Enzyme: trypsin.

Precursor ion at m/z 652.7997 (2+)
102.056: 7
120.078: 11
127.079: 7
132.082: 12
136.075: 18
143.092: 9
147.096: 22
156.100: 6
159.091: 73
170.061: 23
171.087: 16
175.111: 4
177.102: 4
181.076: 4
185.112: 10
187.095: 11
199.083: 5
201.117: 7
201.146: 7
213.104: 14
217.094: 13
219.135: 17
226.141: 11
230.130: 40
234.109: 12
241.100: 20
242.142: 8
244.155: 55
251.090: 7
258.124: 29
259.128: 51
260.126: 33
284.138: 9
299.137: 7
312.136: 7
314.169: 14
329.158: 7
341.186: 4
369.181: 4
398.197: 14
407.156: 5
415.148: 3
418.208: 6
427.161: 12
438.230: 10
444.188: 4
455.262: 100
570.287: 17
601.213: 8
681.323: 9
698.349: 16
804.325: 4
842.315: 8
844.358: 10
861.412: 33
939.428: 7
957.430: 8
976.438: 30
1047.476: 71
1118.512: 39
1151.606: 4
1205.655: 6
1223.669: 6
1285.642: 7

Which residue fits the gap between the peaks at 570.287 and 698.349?
Between the peaks lies a gap of 128.062, matching glutamine (Q), for which the residue mass is 128.059.

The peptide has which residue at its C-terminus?
K, that is, lysine.

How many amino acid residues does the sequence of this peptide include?
Number of residues: 11.

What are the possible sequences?
WAADYQDPNPK
How sure: 0.99

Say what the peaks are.
455.262	y4
570.287	y5
698.349	y6
861.412	y7
976.438	y8
1047.476	y9
1118.512	y10
258.124	b2
329.158	b3
444.188	b4
341.186	y3-NH3
681.323	y6-NH3
230.130	a2
407.156	internal-DYQ
136.075	imm. Y
159.091	imm. W

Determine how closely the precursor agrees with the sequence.
The computed m/z is 652.7989; the error is therefore +1.2 ppm.

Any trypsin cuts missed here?
Missed cleavages: none.

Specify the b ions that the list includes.
b2, b3 and b4.

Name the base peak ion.
The identity of the m/z 455.262 peak is y4: the last 4 residues (PNPK), charge 1+.